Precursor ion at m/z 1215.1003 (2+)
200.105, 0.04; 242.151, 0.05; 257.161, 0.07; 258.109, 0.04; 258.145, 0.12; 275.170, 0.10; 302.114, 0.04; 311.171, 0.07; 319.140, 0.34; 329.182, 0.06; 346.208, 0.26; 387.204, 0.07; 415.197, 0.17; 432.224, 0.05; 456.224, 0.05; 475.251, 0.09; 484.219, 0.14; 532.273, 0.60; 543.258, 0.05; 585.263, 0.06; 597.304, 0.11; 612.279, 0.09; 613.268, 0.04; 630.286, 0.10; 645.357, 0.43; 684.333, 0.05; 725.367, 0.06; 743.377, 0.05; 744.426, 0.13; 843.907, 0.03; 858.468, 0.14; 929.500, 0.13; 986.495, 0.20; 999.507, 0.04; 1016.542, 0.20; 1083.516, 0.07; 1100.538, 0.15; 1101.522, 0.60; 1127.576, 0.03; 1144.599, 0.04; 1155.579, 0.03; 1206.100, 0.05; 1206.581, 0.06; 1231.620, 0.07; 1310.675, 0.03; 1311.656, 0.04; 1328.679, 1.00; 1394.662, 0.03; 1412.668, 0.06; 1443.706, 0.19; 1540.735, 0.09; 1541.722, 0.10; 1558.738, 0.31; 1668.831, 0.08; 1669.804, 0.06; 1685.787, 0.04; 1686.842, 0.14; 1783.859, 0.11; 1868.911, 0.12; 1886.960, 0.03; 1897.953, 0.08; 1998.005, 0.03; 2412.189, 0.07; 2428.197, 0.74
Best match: NGFIQ[-17.0265]SLKDDPSQSANVLGEAQK 0.90
PTMs: ammonia loss on Q5
Formula: C104H165N29O38
Calculated monoisotopic mass: 2428.1870 Da
Bond coverage: 19 of 22
Protein match: Immunoglobulin G-binding protein A (spa, P38507)
Protein positions: 62-84
Neutral mass: 2428.186 Da
Ions assigned: internal-AQ (200.105), y2-H2O+ (257.161), internal-GEA (258.109), y2-NH3+ (258.145), y2+ (275.170), b3-NH3+ (302.114), b3+ (319.140), y3-NH3+ (329.182), y3+ (346.208), b4-NH3+ (415.197), b4+ (432.224), y4+ (475.251), y5+ (532.273), b5+ (543.258), internal-PSQSAN (585.263), b6-H2O+ (612.279), b6-NH3+ (613.268), b6+ (630.286), y6+ (645.357), b7-H2O+ (725.367), b7+ (743.377), y7+ (744.426), y16++ (843.907), y8+ (858.468), y9+ (929.500), b9+ (986.495), y19++ (999.507), y10+ (1016.542), b10-H2O+ (1083.516), b10+ (1101.522), y11-NH3+ (1127.576), y11+ (1144.599), parent-H2O++ (1206.100), parent-NH3++ (1206.581), y12+ (1231.620), y13-H2O+ (1310.675), y13-NH3+ (1311.656), y13+ (1328.679), y14+ (1443.706), y15-H2O+ (1540.735), y15-NH3+ (1541.722), y15+ (1558.738), y16-H2O+ (1668.831), y16-NH3+ (1669.804), b16+ (1685.787), y16+ (1686.842), y18-H2O+ (1868.911), y18+ (1886.960), b18+ (1897.953), y19+ (1998.005)

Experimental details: Taxonomy: Saccharomyces cerevisiae. The sample: material: cell lysate; extract: GFP-Trap immunoprecipitate. The peptides result from digestion with trypsin. The measurements were made on Q Exactive HF. The software merged each recognised isotope cluster into one peak at charge 1.